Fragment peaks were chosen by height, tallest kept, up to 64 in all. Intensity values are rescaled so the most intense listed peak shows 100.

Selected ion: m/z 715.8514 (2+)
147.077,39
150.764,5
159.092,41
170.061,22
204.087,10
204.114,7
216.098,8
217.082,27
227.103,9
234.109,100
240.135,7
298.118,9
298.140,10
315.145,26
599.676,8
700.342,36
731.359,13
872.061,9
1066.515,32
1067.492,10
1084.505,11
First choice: WQEKQPEASISQ (confidence 90%)
Mods: none
Calculated monoisotopic mass: 1429.6838 Da
Precursor error: +3.1 ppm
Matched intensity: 75%
Backbone bonds with an ion: 5 of 11
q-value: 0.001
Protein: Protein mono-ADP-ribosyltransferase PARP4 (Parp4, E9PYK3)
Location: 1204-1215
Protein's organism: Mus musculus
Order not shown by the fragments: W1-Q2, E3-Q5, P6-S9
Fragment ions:
y1+ +Q: 147.077
y2+ +S: 234.109
y7+: 731.359
b2+ +WQ: 315.145
b5+ +EKQ: 700.342
b9+: 1084.505
y2-H2O+: 216.098
y2-NH3+: 217.082
b2-NH3+: 298.118
int. PE: 227.103
int. PEA: 298.140
immonium W: 159.092

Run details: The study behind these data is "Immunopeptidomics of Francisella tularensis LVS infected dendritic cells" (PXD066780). Measurement was carried out with no protease digestion. Measurements were performed with Q Exactive as the instrument.